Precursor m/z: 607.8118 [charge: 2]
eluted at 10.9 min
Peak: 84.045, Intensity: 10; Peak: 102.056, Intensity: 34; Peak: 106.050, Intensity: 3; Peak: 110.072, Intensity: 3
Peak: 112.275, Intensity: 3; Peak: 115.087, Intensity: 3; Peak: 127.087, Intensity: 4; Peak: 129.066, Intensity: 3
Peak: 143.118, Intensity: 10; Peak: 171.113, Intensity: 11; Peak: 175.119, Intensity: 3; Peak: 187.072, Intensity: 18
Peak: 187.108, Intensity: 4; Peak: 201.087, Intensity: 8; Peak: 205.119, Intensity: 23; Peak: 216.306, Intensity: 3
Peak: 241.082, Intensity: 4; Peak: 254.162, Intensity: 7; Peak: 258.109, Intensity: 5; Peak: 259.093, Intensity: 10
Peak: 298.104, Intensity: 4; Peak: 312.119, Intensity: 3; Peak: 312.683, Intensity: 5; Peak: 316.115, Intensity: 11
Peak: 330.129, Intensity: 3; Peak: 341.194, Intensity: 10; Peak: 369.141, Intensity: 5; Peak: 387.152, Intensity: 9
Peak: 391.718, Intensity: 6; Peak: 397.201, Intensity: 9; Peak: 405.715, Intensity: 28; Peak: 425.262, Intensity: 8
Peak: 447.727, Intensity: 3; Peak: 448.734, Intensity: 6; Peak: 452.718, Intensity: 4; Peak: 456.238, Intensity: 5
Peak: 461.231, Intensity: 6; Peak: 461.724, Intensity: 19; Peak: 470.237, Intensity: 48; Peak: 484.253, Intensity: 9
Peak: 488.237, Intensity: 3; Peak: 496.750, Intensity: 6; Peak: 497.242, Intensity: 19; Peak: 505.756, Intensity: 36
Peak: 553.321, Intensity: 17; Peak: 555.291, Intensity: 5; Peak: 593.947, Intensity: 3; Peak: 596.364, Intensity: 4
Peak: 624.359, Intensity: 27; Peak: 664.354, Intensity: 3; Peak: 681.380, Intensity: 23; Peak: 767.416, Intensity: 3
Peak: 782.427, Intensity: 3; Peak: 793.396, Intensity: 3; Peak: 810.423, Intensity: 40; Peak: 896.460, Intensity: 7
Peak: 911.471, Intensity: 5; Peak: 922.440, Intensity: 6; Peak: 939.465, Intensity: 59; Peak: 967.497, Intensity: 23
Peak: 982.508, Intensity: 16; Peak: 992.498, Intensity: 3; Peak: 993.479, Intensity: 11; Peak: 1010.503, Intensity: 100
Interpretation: RPK(carb)QAGEEAVS (prob. 0.75); alternatively (carb)-RPKQAGEEAVS (prob. 0.15)
Protein match: Enoyl-CoA hydratase-isomerase (paaF, A0A0S4KRS3)
Protein positions: 251-261
Assigned peaks for the first candidate: Imm-E-H2O (84.045), Imm-E (102.056), y(1) (106.050), internal AG (129.066), internal AV-CO (143.118), internal AV (171.113), internal GE (187.072), y(2)-H2O (187.108), internal EA (201.087), y(2) (205.119), internal EE-H2O (241.082), b(2) (254.162), internal AGE (258.109), internal EE (259.093), internal GEE-H2O (298.104), internal EEA-H2O (312.119), b(5)^2 (312.683), internal GEE (316.115), internal EEA (330.129), b(6)^2 (341.194), internal AGEE (387.152), b(7)-NH3^2 (397.201), b(7)^2 (405.715), b(3) (425.262), b(8)-H2O^2 (461.231), b(8)-NH3^2 (461.724), b(8)^2 (470.237), b(9)-H2O^2 (496.750), b(9)-NH3^2 (497.242), b(9)^2 (505.756), b(4) (553.321), b(10)^2 (555.291), a(5) (596.364), b(5) (624.359), b(6)-NH3 (664.354), b(6) (681.380), a(7) (782.427), b(7)-NH3 (793.396), b(7) (810.423), a(8) (911.471), b(8)-NH3 (922.440), b(8) (939.465), a(9) (982.508), b(9)-H2O (992.498), b(9)-NH3 (993.479), b(9) (1010.503)

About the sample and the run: Taxon: Candidatus Nitrospira inopinata. Digestion: trypsin. Fragment spectra were generated by HCD and measured on Q Exactive HF.